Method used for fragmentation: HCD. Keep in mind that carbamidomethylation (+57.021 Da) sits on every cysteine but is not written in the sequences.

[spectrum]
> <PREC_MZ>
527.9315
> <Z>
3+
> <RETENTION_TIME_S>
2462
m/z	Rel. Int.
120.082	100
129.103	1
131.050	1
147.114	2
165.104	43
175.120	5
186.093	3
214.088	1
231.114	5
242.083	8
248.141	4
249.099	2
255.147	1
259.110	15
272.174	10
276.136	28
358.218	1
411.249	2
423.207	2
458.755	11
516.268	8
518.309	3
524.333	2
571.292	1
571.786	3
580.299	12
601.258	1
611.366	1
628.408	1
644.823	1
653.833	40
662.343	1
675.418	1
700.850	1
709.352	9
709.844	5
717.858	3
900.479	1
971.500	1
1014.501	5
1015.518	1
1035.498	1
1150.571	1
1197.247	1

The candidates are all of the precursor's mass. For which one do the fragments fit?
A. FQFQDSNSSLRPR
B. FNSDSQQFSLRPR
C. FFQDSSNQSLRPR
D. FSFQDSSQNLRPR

Final answer: A, FQFQDSNSSLRPR.

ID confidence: almost certain
Annotation:
imm F: 120.082
y11 2+: 653.833
b2: 276.136
b2-NH3: 259.110
y10 2+: 580.299
y8 2+: 458.755
y2: 272.174
y12-NH3 2+: 709.352
y9 2+: 516.268
y9-NH3: 1014.501
y1: 175.120
a2: 248.141
y10-NH3 2+: 571.786
y12 2+: 717.858
b3: 423.207
y4-NH3: 524.333
y3-NH3: 411.249
y2-NH3: 255.147
y5-NH3: 611.366
y10-H2O 2+: 571.292
y11-H2O 2+: 644.823
y6 2+: 358.218